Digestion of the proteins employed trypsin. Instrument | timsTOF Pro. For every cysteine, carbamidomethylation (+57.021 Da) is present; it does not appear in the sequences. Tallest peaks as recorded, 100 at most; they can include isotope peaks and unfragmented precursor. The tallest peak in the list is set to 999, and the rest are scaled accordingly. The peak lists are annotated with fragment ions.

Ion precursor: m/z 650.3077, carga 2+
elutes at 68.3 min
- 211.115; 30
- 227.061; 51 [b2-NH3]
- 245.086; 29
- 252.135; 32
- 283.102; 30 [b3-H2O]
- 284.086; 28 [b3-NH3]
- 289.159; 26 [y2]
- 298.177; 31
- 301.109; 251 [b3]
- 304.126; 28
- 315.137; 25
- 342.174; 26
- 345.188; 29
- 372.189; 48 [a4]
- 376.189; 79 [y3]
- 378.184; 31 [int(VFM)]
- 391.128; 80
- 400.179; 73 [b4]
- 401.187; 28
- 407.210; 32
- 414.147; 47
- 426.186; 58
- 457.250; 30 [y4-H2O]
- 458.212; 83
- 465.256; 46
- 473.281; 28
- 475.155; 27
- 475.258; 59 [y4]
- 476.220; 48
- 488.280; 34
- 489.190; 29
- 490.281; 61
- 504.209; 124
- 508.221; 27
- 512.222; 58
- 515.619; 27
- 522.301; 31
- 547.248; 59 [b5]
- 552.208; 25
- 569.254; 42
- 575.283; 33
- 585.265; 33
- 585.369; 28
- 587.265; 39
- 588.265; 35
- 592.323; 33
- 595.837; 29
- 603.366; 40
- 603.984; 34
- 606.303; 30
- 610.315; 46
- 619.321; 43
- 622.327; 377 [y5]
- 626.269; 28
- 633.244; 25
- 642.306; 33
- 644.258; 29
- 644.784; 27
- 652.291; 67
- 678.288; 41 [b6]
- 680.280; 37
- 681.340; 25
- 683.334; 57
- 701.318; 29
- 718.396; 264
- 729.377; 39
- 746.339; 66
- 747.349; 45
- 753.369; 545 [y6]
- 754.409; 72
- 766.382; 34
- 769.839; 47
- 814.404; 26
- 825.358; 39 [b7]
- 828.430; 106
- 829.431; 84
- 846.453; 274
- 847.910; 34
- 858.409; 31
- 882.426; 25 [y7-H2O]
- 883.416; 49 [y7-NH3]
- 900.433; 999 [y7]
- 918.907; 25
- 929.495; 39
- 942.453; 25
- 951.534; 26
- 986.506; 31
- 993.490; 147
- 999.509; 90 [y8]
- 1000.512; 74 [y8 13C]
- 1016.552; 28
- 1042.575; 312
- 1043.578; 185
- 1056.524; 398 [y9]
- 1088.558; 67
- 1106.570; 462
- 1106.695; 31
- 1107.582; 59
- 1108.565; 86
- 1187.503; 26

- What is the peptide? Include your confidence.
  DQGVFMFVSNR (0.99)

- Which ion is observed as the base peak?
  At m/z 900.433 the ion is y7, which denotes the last 7 residues (FMFVSNR), charge 1+.